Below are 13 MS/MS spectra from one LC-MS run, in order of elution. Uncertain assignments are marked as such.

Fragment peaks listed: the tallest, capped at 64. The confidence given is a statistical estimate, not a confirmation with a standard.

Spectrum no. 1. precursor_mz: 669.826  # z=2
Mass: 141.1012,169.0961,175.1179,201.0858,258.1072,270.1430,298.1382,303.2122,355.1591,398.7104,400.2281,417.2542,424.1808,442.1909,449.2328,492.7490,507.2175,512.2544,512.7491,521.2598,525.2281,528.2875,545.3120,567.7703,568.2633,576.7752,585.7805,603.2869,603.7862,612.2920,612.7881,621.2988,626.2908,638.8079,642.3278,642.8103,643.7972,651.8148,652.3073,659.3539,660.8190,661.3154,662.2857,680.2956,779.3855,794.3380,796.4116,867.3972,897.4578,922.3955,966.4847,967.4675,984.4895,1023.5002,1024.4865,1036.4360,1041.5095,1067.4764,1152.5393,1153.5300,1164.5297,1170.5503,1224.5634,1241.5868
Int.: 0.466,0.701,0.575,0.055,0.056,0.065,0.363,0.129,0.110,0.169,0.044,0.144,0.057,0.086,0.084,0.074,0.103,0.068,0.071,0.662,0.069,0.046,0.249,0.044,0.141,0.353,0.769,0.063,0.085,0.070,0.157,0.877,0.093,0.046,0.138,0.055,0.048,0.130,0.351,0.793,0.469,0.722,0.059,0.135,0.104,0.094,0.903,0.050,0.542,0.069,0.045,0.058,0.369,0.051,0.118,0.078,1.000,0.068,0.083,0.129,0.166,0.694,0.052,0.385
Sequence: PAEGSTHNQNKR
How sure: 0.99
Assigned peaks:
141.1012  a2
169.0961  b2
175.1179  y1
201.0858  int AE
258.1072  int AEG
270.1430  a3
298.1382  b3
303.2122  y2
355.1591  b4
398.7104  y6++
400.2281  y3-NH3
417.2542  y3
424.1808  b5-H2O
442.1909  b5
449.2328  y7++
492.7490  y8++
512.2544  y9-H2O++
512.7491  y9-NH3++
521.2598  y9++
525.2281  b6-H2O
528.2875  y4-NH3
545.3120  y4
576.7752  y10-H2O++
585.7805  y10++
612.2920  y11-H2O++
612.7881  y11-NH3++
621.2988  y11++
642.3278  y5-NH3
659.3539  y5
660.8190  parent-H2O++
661.3154  parent-NH3++
662.2857  b7-H2O
680.2956  b7
779.3855  y6-NH3
794.3380  b8
796.4116  y6
897.4578  y7
922.3955  b9
966.4847  y8-H2O
967.4675  y8-NH3
984.4895  y8
1023.5002  y9-H2O
1024.4865  y9-NH3
1036.4360  b10
1041.5095  y9
1152.5393  y10-H2O
1153.5300  y10-NH3
1164.5297  b11
1170.5503  y10
1224.5634  y11-NH3
1241.5868  y11

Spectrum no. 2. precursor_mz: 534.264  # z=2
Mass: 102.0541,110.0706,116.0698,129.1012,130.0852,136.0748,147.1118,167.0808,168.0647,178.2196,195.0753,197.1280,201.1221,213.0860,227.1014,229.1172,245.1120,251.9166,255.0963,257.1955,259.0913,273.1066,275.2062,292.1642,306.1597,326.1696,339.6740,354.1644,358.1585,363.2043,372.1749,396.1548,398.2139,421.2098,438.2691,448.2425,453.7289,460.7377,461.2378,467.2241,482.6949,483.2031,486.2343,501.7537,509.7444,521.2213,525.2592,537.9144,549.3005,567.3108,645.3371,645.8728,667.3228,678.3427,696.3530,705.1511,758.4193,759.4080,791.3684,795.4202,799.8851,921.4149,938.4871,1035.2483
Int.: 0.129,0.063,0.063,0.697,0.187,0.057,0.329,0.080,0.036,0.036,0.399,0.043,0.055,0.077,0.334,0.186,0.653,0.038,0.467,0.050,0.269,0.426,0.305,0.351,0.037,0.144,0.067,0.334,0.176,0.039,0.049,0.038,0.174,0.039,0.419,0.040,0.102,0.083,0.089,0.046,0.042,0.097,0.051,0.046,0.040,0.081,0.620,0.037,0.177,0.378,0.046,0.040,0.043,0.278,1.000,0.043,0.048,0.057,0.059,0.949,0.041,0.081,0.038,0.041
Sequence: EE(me)VEEYKK
How sure: 0.65
Alternative assignments: E(me)EVEEYKK 0.20
Assigned peaks for the leading candidate:
102.0541  a1
129.1012  y1-H2O
130.0852  y1-NH3
136.0748  immonium Y
147.1118  y1
201.1221  int VE-CO
229.1172  int VE
245.1120  a2
255.0963  b2-H2O
257.1955  y2-H2O
259.0913  int EE
273.1066  b2
275.2062  y2
292.1642  int YK
339.6740  y5-H2O++
354.1644  b3-H2O
358.1585  int VEE
372.1749  b3
398.2139  y6++
438.2691  y3
460.7377  y7-H2O++
461.2378  y7-H2O++ iso1
483.2031  b4-H2O
521.2213  int VEEY
525.2592  parent-H2O++
549.3005  y4-H2O
567.3108  y4
678.3427  y5-H2O
696.3530  y5
795.4202  y6
921.4149  b7

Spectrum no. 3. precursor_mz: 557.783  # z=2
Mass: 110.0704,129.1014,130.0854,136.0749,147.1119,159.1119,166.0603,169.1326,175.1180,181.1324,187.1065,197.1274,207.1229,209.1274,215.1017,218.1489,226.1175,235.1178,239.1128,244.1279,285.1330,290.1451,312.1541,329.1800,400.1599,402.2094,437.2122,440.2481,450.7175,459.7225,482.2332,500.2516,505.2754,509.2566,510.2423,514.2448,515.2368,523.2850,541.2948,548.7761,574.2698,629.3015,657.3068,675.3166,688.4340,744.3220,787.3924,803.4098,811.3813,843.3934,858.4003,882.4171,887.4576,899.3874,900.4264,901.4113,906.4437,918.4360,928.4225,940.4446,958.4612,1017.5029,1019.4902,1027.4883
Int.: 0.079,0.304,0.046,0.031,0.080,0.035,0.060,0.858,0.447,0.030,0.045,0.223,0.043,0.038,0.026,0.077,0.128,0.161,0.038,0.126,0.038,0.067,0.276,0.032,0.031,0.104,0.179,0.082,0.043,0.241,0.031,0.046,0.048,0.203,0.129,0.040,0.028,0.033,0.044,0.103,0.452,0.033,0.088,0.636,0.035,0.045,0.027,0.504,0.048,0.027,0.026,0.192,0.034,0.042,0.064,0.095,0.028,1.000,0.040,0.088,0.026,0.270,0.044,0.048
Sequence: PVDKTHFDR
How sure: 0.99
Assigned peaks:
110.0704  immonium H
169.1326  a2
175.1180  y1
187.1065  int VD-CO
197.1274  b2
215.1017  int VD
239.1128  int TH
244.1279  int DK
285.1330  int HF
290.1451  y2
312.1541  b3
400.1599  int HFD
402.2094  y6++
437.2122  y3
440.2481  b4
450.7175  y7-H2O++
459.7225  y7++
482.2332  int DKTH
500.2516  y8-H2O++
509.2566  y8++
523.2850  b5-H2O
541.2948  b5
548.7761  parent-H2O++
574.2698  y4
657.3068  y5-H2O
675.3166  y5
803.4098  y6
900.4264  y7-H2O
901.4113  y7-NH3
918.4360  y7
940.4446  b8
1017.5029  y8

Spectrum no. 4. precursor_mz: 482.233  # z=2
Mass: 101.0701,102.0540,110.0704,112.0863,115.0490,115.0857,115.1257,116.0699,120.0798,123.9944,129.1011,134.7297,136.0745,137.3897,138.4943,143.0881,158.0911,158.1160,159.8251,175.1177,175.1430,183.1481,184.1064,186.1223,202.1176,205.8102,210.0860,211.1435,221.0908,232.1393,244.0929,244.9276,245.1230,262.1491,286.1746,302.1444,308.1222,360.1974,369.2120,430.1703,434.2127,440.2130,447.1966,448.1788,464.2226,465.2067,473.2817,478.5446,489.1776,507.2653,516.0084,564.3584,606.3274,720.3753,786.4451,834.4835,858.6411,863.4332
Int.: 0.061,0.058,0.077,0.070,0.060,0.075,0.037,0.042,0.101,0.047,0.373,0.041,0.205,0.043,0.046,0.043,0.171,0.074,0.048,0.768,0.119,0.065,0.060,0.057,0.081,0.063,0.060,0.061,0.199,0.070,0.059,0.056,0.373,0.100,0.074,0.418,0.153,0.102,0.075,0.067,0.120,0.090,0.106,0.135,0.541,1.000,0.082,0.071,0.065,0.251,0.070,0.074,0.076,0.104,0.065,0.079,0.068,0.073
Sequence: GGENVFQGR
How sure: 0.99
Assigned peaks:
101.0701  immonium Q
102.0540  immonium E
112.0863  immonium R-NH3
115.0490  b2
120.0798  immonium F
158.0911  y1-NH3
175.1177  y1
232.1393  y2
244.0929  b3
360.1974  y3
507.2653  y4
606.3274  y5
720.3753  y6

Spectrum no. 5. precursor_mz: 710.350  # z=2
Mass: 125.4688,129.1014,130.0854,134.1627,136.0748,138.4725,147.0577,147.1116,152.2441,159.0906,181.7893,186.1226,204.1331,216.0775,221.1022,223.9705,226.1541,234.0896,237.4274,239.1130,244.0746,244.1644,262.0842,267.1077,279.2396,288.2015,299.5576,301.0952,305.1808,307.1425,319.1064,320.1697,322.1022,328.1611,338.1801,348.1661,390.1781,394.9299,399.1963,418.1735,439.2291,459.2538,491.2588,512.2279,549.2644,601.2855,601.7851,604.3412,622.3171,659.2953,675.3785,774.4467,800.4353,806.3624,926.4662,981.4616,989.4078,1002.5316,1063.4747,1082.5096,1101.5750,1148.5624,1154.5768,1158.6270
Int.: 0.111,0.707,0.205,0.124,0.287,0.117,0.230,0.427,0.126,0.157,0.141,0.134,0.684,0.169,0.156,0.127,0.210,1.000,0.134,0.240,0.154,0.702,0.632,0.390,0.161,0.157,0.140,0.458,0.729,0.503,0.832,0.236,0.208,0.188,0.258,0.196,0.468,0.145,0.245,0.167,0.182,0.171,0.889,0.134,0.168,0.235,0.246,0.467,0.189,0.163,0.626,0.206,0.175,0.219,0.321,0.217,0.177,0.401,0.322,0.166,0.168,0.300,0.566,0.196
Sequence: (carb)-MSGVNNVALWTGK
How sure: 0.85
Alternative assignments: something unlisted 0.15
Assigned peaks:
129.1014  y1-H2O
130.0854  y1-NH3
147.0577  a1
147.1116  y1
159.0906  immonium W
186.1226  y2-H2O
204.1331  y2
234.0896  a2
244.0746  b2-H2O
262.0842  b2
301.0952  b3-H2O
305.1808  y3
319.1064  b3
328.1611  int VNN
390.1781  a4
399.1963  int NNVA
418.1735  b4
491.2588  y4
604.3412  y5
675.3785  y6
774.4467  y7
1002.5316  y9
1158.6270  y11

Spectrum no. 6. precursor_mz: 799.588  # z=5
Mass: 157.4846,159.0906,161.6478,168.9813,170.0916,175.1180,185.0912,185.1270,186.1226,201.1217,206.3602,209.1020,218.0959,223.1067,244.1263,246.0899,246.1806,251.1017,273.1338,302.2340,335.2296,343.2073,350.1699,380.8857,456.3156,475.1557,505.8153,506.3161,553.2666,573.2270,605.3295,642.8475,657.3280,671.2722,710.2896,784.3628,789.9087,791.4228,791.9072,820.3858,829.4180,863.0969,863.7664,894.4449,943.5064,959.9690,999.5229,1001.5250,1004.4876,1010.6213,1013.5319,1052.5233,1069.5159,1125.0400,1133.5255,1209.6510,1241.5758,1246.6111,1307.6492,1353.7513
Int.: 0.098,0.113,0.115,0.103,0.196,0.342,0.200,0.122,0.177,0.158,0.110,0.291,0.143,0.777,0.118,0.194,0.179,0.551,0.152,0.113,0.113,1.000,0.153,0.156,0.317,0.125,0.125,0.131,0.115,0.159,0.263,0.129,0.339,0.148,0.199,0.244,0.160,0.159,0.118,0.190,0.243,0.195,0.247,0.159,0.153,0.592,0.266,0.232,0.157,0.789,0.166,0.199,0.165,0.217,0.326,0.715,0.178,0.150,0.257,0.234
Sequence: SYVLGSHM(ox)LEIC(cam)PSIADGKPSC(cam)EVHPLGIGGKEDPAR with an M+1 precursor
How sure: 0.80
Alternative assignments: SYVLGSH(ox)MLEIC(cam)PSIADGKPSC(cam)EVHPLGIGGKEDPAR with an M+1 precursor 0.10
Assigned peaks for the leading candidate:
175.1180  y1
185.0912  int PS
185.1270  int IA
186.1226  int GK
201.1217  int SI
223.1067  a2
251.1017  b2
343.2073  y3
350.1699  b3
573.2270  int PSC(cam)EV
605.3295  y12++
710.2896  int PSC(cam)EVH
829.4180  y8
863.0969  y25+++
959.9690  y18++
999.5229  y10
1004.4876  b9
1052.5233  y20++
1133.5255  b10
1209.6510  y12
1246.6111  b11

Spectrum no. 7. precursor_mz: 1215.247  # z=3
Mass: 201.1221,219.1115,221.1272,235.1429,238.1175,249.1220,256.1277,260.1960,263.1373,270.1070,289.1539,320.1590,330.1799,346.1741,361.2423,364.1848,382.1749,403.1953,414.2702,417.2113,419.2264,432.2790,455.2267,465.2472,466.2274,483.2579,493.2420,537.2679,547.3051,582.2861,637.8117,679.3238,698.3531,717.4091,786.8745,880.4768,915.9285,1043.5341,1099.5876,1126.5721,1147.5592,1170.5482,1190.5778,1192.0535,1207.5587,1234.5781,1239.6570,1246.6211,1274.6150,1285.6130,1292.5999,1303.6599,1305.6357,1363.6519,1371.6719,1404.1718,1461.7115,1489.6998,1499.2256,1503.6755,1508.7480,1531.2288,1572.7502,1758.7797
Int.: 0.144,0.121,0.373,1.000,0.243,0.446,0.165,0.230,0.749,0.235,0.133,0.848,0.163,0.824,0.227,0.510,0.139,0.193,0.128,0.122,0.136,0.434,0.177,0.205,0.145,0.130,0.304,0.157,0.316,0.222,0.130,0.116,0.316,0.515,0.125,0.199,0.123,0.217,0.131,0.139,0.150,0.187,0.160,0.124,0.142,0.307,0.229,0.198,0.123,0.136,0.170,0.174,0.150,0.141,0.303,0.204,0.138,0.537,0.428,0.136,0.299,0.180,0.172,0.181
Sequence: YVTFAPSAPGHDSRGNVVTNPGDLM(ox)YYGIDATIK with an M+1 precursor
How sure: 0.90
Assigned peaks:
201.1221  int VT
219.1115  int FA
221.1272  int TF-CO
235.1429  a2
238.1175  int APS-H2O
249.1220  int TF
256.1277  int APS
260.1960  y2
263.1373  b2
270.1070  int PGD
320.1590  int TFA
346.1741  b3-H2O
361.2423  y3
364.1848  b3
403.1953  int FAPS
414.2702  y4-H2O
417.2113  int TFAP
419.2264  int VTFA
432.2790  y4
493.2420  b4-H2O
547.3051  y5
582.2861  b5
717.4091  y7
786.8745  y14++
880.4768  y8
1043.5341  y9
1126.5721  y10-CH4SO
1170.5482  b23++
1190.5778  y10
1239.6570  y11-CH4SO
1303.6599  y11
1499.2256  y29-CH4SO++
1508.7480  y14-CH4SO
1531.2288  y29++
1572.7502  y14

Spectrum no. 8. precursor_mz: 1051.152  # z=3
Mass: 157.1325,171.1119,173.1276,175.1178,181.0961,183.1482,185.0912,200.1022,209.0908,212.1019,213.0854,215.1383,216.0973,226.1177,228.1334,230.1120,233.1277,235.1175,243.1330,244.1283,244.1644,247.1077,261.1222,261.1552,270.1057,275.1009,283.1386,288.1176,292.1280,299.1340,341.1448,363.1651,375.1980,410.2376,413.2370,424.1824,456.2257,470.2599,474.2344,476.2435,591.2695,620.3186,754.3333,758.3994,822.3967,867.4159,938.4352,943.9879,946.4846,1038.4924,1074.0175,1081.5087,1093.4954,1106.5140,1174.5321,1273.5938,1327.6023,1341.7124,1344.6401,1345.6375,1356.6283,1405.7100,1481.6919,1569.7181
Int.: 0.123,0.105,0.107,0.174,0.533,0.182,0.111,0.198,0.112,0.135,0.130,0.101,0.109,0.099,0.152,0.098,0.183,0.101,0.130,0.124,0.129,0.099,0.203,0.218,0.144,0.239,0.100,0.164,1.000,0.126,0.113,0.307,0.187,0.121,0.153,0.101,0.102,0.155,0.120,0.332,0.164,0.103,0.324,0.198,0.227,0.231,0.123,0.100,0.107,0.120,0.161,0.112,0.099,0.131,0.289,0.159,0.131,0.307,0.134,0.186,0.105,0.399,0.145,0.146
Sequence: YQAQTSPYPLGM(ox)EVSHAVGSYIYDTNNK with an M+2 precursor
How sure: 0.85
Alternative assignments: something unlisted 0.15
Assigned peaks:
228.1334  int AVG
230.1120  y4-NH3++
244.1283  y2-NH3
261.1552  y2
275.1009  b2-NH3
292.1280  b2
363.1651  b3
375.1980  y3
476.2435  y4
591.2695  y5
754.3333  y6
867.4159  y7
1174.5321  y10
1273.5938  y11
1327.6023  y12-NH3
1344.6401  y12
1345.6375  y12 iso1
1481.6919  y13

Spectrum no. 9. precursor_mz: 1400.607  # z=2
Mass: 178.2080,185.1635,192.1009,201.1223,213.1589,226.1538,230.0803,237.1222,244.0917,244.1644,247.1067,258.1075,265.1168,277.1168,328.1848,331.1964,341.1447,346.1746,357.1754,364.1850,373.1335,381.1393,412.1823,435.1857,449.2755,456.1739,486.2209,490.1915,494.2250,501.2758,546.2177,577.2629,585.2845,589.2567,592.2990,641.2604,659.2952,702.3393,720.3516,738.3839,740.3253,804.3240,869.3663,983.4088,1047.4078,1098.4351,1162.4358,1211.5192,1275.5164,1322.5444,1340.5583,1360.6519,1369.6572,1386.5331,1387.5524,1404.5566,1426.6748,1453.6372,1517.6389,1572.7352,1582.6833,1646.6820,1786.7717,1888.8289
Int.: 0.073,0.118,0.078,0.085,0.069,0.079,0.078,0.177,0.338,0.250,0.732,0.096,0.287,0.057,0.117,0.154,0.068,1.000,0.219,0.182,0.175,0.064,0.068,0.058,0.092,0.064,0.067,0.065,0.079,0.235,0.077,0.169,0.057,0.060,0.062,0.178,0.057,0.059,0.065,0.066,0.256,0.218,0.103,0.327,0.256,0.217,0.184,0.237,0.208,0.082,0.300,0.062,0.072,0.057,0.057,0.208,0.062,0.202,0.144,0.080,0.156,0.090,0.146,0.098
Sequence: YTVIDQETGFEIELDNEYM(ox)M(diox)SPK
How sure: 0.90
Assigned peaks:
185.1635  int VI-CO
201.1223  int TV
213.1589  int VI
226.1538  y2-H2O
237.1222  a2
244.0917  int DQ
244.1644  y2
247.1067  b2-H2O
258.1075  int QE
265.1168  b2
277.1168  int FE
328.1848  int VID
331.1964  y3
346.1746  b3-H2O
357.1754  int IDQ
364.1850  b3
373.1335  int DQE
435.1857  int ETGF
486.2209  int IDQE
494.2250  y4
577.2629  y5-CH4SO
592.2990  b5
641.2604  y5
702.3393  b6-H2O
720.3516  b6
740.3253  y6-CH4SO
804.3240  y6
869.3663  y7-CH4SO
983.4088  y8-CH4SO
1047.4078  y8
1098.4351  y9-CH4SO
1162.4358  y9
1211.5192  y10-CH4SO
1275.5164  y10
1340.5583  y11-CH4SO
1404.5566  y11
1453.6372  y12-CH4SO
1517.6389  y12
1582.6833  y13-CH4SO
1646.6820  y13
1786.7717  y15-CH4SO

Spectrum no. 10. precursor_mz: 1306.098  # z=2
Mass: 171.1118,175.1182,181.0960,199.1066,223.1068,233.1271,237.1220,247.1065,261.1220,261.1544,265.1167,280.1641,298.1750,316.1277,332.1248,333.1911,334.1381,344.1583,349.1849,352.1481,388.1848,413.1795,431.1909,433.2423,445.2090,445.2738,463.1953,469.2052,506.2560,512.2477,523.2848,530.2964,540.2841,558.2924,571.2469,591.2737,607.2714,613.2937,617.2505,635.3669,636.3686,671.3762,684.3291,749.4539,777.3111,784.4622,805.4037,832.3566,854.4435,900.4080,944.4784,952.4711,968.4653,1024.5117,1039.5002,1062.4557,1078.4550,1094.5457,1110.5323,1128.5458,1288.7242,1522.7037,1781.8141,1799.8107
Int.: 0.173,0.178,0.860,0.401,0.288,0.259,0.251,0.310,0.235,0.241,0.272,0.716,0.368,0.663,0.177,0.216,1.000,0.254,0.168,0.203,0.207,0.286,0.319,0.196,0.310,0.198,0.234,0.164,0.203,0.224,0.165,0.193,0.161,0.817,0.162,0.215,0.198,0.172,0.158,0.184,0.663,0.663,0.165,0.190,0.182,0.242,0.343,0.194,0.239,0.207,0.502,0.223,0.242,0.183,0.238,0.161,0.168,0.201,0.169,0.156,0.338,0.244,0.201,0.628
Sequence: unassigned

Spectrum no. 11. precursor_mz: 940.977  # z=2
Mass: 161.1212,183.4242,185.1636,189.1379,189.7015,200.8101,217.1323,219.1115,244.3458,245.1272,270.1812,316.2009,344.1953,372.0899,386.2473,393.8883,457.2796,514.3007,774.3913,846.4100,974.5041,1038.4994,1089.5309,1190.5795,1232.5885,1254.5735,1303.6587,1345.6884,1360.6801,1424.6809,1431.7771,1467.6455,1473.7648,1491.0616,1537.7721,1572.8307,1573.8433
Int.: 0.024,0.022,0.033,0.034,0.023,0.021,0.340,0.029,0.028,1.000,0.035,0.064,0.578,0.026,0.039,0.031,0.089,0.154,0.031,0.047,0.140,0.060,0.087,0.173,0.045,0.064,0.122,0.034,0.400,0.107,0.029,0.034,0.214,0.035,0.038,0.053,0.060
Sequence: (+26)-FAVLGLTDSLM(ox)QEMRK
How sure: 0.25
Alternative assignments: (+26)-FAVLGLTDSLMQEM(ox)RK 0.15; something unlisted 0.60
Assigned peaks for the leading candidate:
217.1323  a2
245.1272  b2
270.1812  int VLG
316.2009  a3
344.1953  b3
457.2796  b4
514.3007  b5
774.3913  y6-CH4SO
974.5041  y8-CH4SO
1038.4994  y8
1089.5309  y9-CH4SO
1190.5795  y10-CH4SO
1254.5735  y10
1303.6587  y11-CH4SO
1360.6801  y12-CH4SO
1424.6809  y12
1473.7648  y13-CH4SO
1537.7721  y13
1572.8307  y14-CH4SO
1573.8433  y14-CH4SO iso1

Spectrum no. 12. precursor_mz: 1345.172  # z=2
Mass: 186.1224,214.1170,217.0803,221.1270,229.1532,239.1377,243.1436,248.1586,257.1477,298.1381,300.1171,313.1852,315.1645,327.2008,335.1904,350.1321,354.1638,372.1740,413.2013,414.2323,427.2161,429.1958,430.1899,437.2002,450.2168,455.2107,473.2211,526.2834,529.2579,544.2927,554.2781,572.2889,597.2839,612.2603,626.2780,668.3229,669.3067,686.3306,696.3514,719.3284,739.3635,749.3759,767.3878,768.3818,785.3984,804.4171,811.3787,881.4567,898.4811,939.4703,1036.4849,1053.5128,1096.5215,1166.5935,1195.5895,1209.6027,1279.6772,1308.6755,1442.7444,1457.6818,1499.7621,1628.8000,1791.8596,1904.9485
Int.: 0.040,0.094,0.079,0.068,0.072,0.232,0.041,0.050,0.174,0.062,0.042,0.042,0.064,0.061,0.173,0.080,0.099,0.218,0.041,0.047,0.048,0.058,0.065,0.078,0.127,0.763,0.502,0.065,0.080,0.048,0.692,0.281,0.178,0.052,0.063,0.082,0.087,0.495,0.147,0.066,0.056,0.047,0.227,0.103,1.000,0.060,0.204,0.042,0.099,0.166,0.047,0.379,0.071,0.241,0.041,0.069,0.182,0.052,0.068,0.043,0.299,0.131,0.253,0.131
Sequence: (ac)-ITDTVNVIYEGYLINKDVFDSTK
How sure: 0.90
Assigned peaks:
186.1224  int VN-CO
214.1170  int VN
217.0803  int TD
229.1532  a2
239.1377  b2-H2O
243.1436  int NK
248.1586  y2
257.1477  b2
313.1852  int VNV
315.1645  int TVN
327.2008  int NVI
335.1904  y3
350.1321  int YEG
354.1638  b3-H2O
372.1740  b3
414.2323  int TVNV
430.1899  int DTVN
450.2168  y4
455.2107  b4-H2O
473.2211  b4
544.2927  a5
554.2781  b5-H2O
572.2889  b5
597.2839  y5
668.3229  b6-H2O
669.3067  b6-NH3
686.3306  b6
696.3514  y6
767.3878  b7-H2O
785.3984  b7
811.3787  y7
881.4567  b8-NH3
898.4811  b8
939.4703  y8
1036.4849  y9-NH3
1053.5128  y9
1166.5935  y10
1279.6772  y11
1442.7444  y12
1499.7621  y13
1628.8000  y14
1791.8596  y15
1904.9485  y16

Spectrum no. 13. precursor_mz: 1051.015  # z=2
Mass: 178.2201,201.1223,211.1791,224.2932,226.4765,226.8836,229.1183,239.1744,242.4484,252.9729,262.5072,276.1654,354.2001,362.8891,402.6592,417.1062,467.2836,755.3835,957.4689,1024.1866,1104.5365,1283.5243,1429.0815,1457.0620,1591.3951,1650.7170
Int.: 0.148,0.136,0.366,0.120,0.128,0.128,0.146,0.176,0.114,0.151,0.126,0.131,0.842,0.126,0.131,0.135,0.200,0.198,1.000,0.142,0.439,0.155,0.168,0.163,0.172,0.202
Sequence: (+26)-VIDLQC(cam)ELFPNNSLQER
How sure: 0.40
Alternative assignments: something unlisted 0.60
Assigned peaks:
201.1223  int SL
211.1791  a2
229.1183  int ID
239.1744  b2
354.2001  b3
467.2836  b4
957.4689  y8
1104.5365  y9

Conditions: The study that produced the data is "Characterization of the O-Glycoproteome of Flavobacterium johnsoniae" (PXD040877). In terms of species, the sample is from Flavobacterium johnsoniae UW101. The sample: strain: UW101; material: soluble fraction; extract: SDS-PAGE gel bands, trypsin digest. The digestion used trypsin. The peptides were measured on Orbitrap Fusion Lumos.